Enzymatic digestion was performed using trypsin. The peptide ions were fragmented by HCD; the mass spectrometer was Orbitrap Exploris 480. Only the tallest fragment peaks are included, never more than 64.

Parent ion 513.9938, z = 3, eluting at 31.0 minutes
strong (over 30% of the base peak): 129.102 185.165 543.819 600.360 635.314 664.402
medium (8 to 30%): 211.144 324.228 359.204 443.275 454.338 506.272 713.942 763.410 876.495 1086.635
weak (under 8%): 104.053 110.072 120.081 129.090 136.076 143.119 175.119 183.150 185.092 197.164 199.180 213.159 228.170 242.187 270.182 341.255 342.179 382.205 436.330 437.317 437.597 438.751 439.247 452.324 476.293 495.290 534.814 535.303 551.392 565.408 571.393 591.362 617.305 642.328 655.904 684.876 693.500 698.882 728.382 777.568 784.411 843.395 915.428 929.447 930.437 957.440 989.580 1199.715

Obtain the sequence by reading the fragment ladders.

Converting the precursor at m/z 513.9938 (3+) to neutral mass gives 1538.960 Da.

In the y series, reading runs from the C-terminus and begins at water plus a proton (19.018):
y1 175.119: +156.101 = R
y3 359.204: +184.085 = a gap that could be P + S
y4 506.272: +147.068 = F
y5 635.314: +129.042 = E
y6 763.410: +128.096 = K
y7 876.495: +113.085 = L/I
y8 989.580: +113.085 = L/I
y9 1086.635: +97.055 = P
y10 1199.715: +113.080 = L/I
MH+ minus the last y ion: 340.25 = a gap that this step does not resolve

b series from the N-terminal end, starting value H+ (1.007):
b2 213.159: +212.152 = a gap that could be L/I + V
b3 341.255: +128.096 = K
b4 454.338: +113.083 = L/I
b5 551.392: +97.054 = P

Partial sequence: [gap 212.152]KLPLLKEF[gap 184.085]R. Any L could be I.

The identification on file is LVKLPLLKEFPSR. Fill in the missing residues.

The gap of 212.152 is LV, calculated 212.152.
The gap of 184.085 is PS, calculated 184.085.
Peptide mass: 1538.955 Da (calculated).

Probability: 0.99
Fragment assignments: 543.82 y9++; 185.17 a2+; 664.40 y11++; 635.31 y5+; 600.36 y10++; 1086.64 y9+; 763.41 y6+; 506.27 y4+; 713.94 y12++; 876.50 y7+; 359.20 y3+; 324.23 b3-NH3+; 211.14 int LP; 454.34 b4+; 443.28 y11+++; 213.16 b2+; 183.15 int LP-CO; 382.21 y6++; 341.26 b3+; 175.12 y1+; 228.17 int VK; 438.75 y7++; 242.19 int KL; 120.08 imm(F); 495.29 y8++; 452.32 int KLPL; 989.58 y8+; 342.18 y3-NH3+; 535.30 y9-NH3++; 1199.72 y10+; 551.39 b5+; 436.33 b4-H2O+; 534.81 y9-H2O++; 437.32 b4-NH3+; 617.31 y5-H2O+; 185.09 int PS